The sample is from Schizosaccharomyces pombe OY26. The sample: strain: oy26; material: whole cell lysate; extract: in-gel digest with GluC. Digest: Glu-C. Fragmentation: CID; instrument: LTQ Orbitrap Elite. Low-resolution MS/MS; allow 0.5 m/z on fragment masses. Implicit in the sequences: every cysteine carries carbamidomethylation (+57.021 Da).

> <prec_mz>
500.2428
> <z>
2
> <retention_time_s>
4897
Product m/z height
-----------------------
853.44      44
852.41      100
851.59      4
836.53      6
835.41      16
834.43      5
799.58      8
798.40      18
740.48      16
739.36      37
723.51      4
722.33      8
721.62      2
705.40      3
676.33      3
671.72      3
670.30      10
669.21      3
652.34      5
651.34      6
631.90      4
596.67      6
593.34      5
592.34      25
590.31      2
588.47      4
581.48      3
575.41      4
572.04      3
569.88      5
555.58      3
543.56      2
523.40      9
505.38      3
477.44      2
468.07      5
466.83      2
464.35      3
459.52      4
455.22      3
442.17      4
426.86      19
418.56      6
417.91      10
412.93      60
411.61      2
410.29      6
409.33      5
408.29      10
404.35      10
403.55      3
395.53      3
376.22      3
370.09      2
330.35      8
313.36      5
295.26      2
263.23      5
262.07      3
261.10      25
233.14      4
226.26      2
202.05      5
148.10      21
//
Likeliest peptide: SNKFDFLE (prob. 99%)
Intensity explained: 64%; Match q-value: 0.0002; From protein: ATP synthase subunit H, mitochondrial (atp14, O59673); Position in protein: 88-95; Protein's organism: Schizosaccharomyces pombe
Peak annotations: 148.10 -> y1; 261.10 -> y2; 408.29 -> y3; 523.40 -> y4; 670.30 -> y5; 798.40 -> y6; 202.05 -> b2; 592.34 -> b5; 739.36 -> b6; 852.41 -> b7; 426.86 -> b7²⁺; 722.33 -> b6-NH3; 834.43 -> b7-H2O; 835.41 -> b7-NH3; 417.91 -> b7-H2O²⁺; 593.34 -> b5 isotope; 723.51 -> b6-NH3 isotope; 740.48 -> b6 isotope; 799.58 -> y6 isotope; 836.53 -> b7-NH3 isotope; 853.44 -> b7 isotope